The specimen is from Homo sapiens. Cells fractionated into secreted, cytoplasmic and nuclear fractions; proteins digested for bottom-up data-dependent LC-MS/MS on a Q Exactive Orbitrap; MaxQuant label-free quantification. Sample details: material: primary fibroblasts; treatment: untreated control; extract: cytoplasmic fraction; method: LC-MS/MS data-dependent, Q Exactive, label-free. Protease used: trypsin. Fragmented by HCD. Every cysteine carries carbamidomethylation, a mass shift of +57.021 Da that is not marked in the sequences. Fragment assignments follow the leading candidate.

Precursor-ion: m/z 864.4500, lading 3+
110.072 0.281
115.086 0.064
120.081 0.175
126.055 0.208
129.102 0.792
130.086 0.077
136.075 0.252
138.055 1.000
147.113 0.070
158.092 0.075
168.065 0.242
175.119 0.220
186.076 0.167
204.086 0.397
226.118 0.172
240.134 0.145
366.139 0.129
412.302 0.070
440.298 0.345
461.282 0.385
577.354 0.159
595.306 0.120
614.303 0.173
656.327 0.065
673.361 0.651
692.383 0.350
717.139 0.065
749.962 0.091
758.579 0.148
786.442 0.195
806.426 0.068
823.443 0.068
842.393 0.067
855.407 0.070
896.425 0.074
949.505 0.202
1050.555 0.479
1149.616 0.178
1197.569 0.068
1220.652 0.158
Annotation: 175.12 y_1 +R, 461.28 y_4 +KTG, 673.36 y_6 +PD, 786.44 y_7 +I, 949.51 y_8 +Y, 1050.56 y_9 +T, 1149.62 y_10 +V, 1220.65 y_11 +A, 440.30 b_4, 577.35 b_5 +H, 692.38 b_6 +D, 806.43 b_7 +N, 158.09 y_1-NH3, 656.33 y_6-NH3, 595.31 b_11-H2O 2+, 412.30 a_4, 110.07 imm. H, 136.08 imm. Y
Peptide: RAIVHDNKDGTYAVTYIPDKTGR at M+1
ID confidence: 90%
Elemental formula: C113H180N34O36; Share of listed intensity explained: 49%; Cleavages seen: 12 of 22; Species: Homo sapiens; Observed mass: 2590.328 Da (M+1 peak); Order taken from the database: R1-V4, K8-Y12, P18-D19, K20-G22